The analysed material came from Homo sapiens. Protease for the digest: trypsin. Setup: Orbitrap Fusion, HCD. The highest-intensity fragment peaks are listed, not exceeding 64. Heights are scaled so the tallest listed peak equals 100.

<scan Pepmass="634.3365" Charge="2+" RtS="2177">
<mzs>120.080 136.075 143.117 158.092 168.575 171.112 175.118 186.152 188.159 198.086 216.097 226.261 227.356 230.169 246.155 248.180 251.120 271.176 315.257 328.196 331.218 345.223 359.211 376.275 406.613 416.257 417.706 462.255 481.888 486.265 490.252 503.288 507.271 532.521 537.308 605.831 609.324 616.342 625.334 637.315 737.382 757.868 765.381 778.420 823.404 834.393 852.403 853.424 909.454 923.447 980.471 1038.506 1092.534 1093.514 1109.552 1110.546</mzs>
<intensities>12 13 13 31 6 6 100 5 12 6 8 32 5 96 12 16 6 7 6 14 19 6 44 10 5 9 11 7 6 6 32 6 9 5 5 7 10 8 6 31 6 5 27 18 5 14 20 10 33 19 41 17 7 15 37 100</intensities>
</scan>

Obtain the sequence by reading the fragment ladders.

Since the precursor at m/z 634.3365 has charge 2+, its neutral mass is 1266.658 Da.

y ions read from the C-terminal end; the starting point is water plus a proton (19.018):
y1 175.118: +156.100 = R
y3 345.223: +170.105 = a gap that fits A + V, or G + L/I (order open)
y4 416.257: +71.034 = A
y5 503.288: +87.031 = S
y7 778.420: +275.132 = a gap that fits F + Q (order open)
y8 909.454: +131.034 = M
Final y -> MH+: 358.21 = E with the terminal +229.16

b series, read from the N-terminus, starting from a proton (1.007):
b1 359.211: +358.204 = E with the terminal +229.16
b2 490.252: +131.041 = M
b3 637.315: +147.063 = F
b4 765.381: +128.066 = Q
b5 852.403: +87.022 = S
b6 923.447: +71.044 = A
b7 980.471: +57.024 = G
From the last b ion to the whole peptide (MH+ - H2O): 269.18 = a gap that fits L/I + R (order open)

Across the two ladders, b 980.471 to the complement of y 175.118: 113.08 = L/I

The peptide matched here is [+229.1629]-EMFQSAGIR; its mass is calculated as 1266.659 Da. Telling L from I takes more than these masses.

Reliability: 0.99
Annotated peaks: 120.080 -> immonium F | 143.117 -> int. GI-CO | 158.092 -> y1-NH3 | 171.112 -> int. GI | 175.118 -> y1 | 198.086 -> int. QS-H2O | 216.097 -> int. QS | 230.169 -> intact tag | 271.176 -> y2-NH3 | 328.196 -> y3-NH3 | 331.218 -> a1 | 345.223 -> y3 | 359.211 -> b1 | 416.257 -> y4 | 462.255 -> a2 | 486.265 -> y5-NH3 | 490.252 -> b2 | 503.288 -> y5 | 609.324 -> a3 | 625.334 -> precursor-H2O++ | 637.315 -> b3 | 737.382 -> a4 | 765.381 -> b4 | 778.420 -> y7 | 834.393 -> b5-H2O | 852.403 -> b5 | 909.454 -> y8 | 923.447 -> b6 | 980.471 -> b7